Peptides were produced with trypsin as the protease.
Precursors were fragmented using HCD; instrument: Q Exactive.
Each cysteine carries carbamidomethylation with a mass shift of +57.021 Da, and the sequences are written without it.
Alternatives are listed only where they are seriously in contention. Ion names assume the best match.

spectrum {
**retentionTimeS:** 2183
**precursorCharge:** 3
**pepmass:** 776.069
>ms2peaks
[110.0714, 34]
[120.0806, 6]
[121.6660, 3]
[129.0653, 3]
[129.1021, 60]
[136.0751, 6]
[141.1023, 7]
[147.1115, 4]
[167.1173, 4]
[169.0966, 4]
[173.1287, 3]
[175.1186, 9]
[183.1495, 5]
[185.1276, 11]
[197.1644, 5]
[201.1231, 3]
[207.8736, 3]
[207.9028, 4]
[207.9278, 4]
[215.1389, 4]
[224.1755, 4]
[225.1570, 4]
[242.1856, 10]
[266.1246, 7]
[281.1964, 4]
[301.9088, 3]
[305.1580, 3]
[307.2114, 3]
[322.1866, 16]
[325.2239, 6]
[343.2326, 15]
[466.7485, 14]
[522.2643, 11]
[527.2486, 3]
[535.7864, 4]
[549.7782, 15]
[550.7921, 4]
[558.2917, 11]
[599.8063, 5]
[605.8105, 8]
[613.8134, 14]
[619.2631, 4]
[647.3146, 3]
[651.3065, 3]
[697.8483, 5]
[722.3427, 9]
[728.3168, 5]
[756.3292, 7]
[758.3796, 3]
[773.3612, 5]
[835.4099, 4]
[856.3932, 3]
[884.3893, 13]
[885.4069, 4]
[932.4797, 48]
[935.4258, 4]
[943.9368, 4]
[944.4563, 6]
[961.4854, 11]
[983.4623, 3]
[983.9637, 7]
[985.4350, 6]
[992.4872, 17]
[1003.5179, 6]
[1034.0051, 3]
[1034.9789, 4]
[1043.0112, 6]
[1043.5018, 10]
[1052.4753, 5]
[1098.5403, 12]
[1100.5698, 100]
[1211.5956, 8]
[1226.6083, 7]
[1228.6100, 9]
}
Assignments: 175.1186 = y1; 322.1866 = y2; 522.2643 = y4; 651.3065 = y5; 722.3427 = y6; 932.4797 = y8; 466.7485 = y8++; 1003.5179 = y9; 1100.5698 = y10; 550.7921 = y10++; 1228.6100 = y11; 943.9368 = y17++; 992.4872 = y18++; 1043.0112 = y19++; 242.1856 = b2; 343.2326 = b3; 961.4854 = b9; 1098.5403 = b10; 549.7782 = b10++; 1226.6083 = b11; 613.8134 = b11++; 697.8483 = b13++; 305.1580 = y2-NH3; 1211.5956 = y11-NH3; 605.8105 = y11-H2O++; 935.4258 = y17-NH3++; 983.4623 = y18-H2O++; 983.9637 = y18-NH3++; 1034.0051 = y19-H2O++; 224.1755 = b2-H2O; 225.1570 = b2-NH3; 325.2239 = b3-H2O; 944.4563 = b9-NH3; 141.1023 = int PA-CO; 169.0966 = int PA; 185.1276 = int LA; 215.1389 = int LT; 266.1246 = int HQ; 110.0714 = imm H; 120.0806 = imm F
Assignment: KLTPSTEGFHQPAPLAEAEFR (0.99)
PTMs: none
Molecular formula: C105H160N28O32
Share of listed intensity explained: 68%
Bonds covered: 13 of 20
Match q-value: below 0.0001
Precursor neutral mass: 2325.185 Da